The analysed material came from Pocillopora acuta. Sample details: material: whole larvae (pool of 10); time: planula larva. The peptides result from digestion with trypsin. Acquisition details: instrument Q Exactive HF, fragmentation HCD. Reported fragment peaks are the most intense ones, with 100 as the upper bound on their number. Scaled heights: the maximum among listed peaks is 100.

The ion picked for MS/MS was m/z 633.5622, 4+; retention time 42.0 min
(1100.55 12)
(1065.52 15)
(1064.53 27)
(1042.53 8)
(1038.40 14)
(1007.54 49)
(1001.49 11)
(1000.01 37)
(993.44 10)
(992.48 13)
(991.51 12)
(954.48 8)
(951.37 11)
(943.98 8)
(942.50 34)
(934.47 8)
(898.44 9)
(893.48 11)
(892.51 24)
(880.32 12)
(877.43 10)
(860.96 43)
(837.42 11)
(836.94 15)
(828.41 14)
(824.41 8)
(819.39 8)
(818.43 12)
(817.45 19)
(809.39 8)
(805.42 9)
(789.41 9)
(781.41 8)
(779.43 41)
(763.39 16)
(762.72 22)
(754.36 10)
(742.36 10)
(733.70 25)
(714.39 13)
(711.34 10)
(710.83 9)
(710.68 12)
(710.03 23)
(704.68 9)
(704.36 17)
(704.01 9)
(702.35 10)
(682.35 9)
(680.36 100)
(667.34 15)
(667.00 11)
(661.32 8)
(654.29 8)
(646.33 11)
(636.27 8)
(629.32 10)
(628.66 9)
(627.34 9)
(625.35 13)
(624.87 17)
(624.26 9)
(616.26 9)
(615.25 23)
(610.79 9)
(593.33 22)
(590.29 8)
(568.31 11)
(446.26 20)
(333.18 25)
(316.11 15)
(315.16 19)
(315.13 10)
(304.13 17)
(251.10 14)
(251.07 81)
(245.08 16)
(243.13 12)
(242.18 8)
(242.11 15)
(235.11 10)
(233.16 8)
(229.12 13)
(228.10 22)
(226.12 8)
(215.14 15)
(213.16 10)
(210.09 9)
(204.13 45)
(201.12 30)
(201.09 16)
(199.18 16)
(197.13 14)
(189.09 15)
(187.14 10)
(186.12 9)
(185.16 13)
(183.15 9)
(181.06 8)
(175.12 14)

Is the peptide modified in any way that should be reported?
No modifications to list.

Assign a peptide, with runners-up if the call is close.
- GSTSAEDYSGGRDIKDLVSFIEGK | 99%

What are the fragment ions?
680.36 (y6) | 1007.54 (y9) | 204.13 (y2) | 860.96 (y16^2+) | 779.43 (y7) | 1000.01 (y18^2+) | 942.50 (y17^2+) | 201.12 (internal DI-CO) | 1064.53 (y19^2+) | 333.18 (y3) | 892.51 (y8) | 710.03 (y19^3+) | 593.33 (y5) | 228.10 (b3-H2O) | 762.72 (y21^3+) | 446.26 (y4) | 315.16 (y3-H2O) | 817.45 (y15^2+) | 624.87 (y11^2+) | 201.09 (internal AE) | 245.08 (internal ED) | 215.14 (internal IE-CO) | 189.09 (internal ST) | 316.11 (internal AED) | 229.12 (internal DI) | 185.16 (internal LV-CO) | 991.51 (y18-NH3^2+) | 243.13 (internal IE) | 568.31 (y10^2+) | 315.13 (b4-H2O) | 235.11 (internal SF) | 213.16 (internal LV) | 628.66 (y17^3+) | 186.12 (y2-H2O) | 242.18 (internal IK)

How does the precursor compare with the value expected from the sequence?
The error is +0.4 ppm, given a calculated m/z of 633.5620.

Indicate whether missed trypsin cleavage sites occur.
2 missed, following R12 and K15.

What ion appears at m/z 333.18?
Assignment for m/z 333.18: y3, i.e. the last 3 residues (EGK), charge 1+.

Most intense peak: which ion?
The ion at m/z 680.36 is y6, corresponding to the last 6 residues (SFIEGK), charge 1+.